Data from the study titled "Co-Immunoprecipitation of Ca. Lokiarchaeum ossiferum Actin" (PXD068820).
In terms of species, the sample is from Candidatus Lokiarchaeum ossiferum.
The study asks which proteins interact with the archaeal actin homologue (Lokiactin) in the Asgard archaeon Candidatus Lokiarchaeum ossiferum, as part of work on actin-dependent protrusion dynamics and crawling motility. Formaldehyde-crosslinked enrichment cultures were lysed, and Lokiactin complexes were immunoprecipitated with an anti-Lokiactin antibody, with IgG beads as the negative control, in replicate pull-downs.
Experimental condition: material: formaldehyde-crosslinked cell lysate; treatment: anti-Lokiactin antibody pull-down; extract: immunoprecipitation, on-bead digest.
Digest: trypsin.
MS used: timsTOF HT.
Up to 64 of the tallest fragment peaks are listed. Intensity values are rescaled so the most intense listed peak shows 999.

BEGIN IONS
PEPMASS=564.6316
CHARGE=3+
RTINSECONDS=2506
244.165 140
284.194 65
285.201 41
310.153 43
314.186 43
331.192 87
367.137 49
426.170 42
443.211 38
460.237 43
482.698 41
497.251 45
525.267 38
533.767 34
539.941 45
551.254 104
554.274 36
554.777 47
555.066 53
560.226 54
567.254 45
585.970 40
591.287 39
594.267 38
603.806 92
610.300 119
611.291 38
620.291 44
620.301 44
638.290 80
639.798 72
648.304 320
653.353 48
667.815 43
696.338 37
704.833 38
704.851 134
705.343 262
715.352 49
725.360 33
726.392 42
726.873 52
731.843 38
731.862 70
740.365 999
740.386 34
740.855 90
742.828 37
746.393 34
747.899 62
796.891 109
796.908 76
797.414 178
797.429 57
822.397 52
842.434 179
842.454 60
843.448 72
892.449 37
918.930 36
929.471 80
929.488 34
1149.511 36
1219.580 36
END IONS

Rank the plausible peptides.
VLALGGDHSPWVESPK
Probability: 0.99

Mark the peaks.
244.165 -> y2, 331.192 -> y3, 460.237 -> y4, 842.434 -> y7, 929.471 -> y8, 533.767 -> y9^2+, 591.287 -> y10^2+, 648.304 -> y12^2+, 704.851 -> y13^2+, 740.365 -> y14^2+, 796.908 -> y15^2+, 284.194 -> b3, 443.211 -> y4-17, 611.291 -> y11-17^2+, 639.798 -> y12-17^2+, 696.338 -> y13-17^2+, 731.843 -> y14-17^2+, 929.488 -> b10-18, 367.137 -> int GGDH

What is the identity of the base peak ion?
Identity of m/z 740.365: y14^2+ - the last 14 residues (ALGGDHSPWVESPK), charge 2+.

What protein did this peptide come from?
TIGR04076 family protein (NEF87_003156, A0ABY6HTM7), residues 71 to 86.